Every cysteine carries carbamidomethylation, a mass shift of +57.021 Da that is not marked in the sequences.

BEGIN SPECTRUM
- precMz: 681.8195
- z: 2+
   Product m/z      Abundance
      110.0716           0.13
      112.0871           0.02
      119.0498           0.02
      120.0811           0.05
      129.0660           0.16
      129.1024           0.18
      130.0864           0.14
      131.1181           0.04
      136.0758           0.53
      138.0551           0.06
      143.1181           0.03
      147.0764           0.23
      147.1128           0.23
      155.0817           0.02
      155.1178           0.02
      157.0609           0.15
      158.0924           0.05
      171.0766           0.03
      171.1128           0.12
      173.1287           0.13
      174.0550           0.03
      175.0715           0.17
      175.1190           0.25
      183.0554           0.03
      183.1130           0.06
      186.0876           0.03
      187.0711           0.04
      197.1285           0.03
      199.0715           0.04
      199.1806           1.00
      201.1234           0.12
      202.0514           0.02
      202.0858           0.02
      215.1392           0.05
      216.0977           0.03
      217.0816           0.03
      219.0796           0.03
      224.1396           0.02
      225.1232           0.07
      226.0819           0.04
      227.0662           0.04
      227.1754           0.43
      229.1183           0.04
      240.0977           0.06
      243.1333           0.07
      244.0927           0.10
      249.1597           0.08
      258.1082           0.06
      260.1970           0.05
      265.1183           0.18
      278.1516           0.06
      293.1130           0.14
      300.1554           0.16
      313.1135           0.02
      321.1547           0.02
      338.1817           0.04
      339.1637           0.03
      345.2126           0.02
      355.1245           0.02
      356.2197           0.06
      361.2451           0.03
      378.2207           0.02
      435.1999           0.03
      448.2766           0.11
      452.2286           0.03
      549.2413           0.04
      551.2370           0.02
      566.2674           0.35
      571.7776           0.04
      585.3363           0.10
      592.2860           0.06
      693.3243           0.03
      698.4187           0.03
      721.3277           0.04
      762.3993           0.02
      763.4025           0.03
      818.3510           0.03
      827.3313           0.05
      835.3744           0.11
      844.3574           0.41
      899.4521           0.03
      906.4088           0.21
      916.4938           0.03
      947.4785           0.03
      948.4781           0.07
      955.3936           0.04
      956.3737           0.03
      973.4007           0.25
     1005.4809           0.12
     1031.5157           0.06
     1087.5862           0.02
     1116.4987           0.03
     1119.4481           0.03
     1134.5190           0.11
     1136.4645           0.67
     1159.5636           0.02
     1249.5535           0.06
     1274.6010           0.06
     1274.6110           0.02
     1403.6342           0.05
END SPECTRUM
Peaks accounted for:
175.12  y1 +R
338.18  y2 +Y
452.23  y3 +N
566.27  y4 +N
844.36  y6 +YD
973.40  y7 +E
1136.46  y8 +Y
1249.55  y9 +I
227.18  b2 +II
158.09  y1-NH3
321.15  y2-NH3
435.20  y3-NH3
549.24  y4-NH3
827.33  y6-NH3
955.39  y7-H2O
956.37  y7-NH3
199.18  a2
265.12  int. YE-CO
293.11  int. YE
112.09  immonium R-NH3
136.08  immonium Y
Peptide call: IIYEYDNNYR, probability 99%
Formula: C62H87N15O20 | Theoretical neutral mass: 1361.6252 Da | Precursor error: -0.5 ppm | Measured neutral mass: 1361.624 Da

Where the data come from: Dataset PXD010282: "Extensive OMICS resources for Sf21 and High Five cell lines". The study covers Spodoptera frugiperda and Trichoplusia ni. Sample details: strain: Sf21; material: cells; extract: tryptic peptides, high pH reversed-phase prefractionated; method: MaxQuant Andromeda peak list, HCD FTMS. The proteins had been digested by trypsin. The software merged each recognised isotope cluster into one peak at charge 1.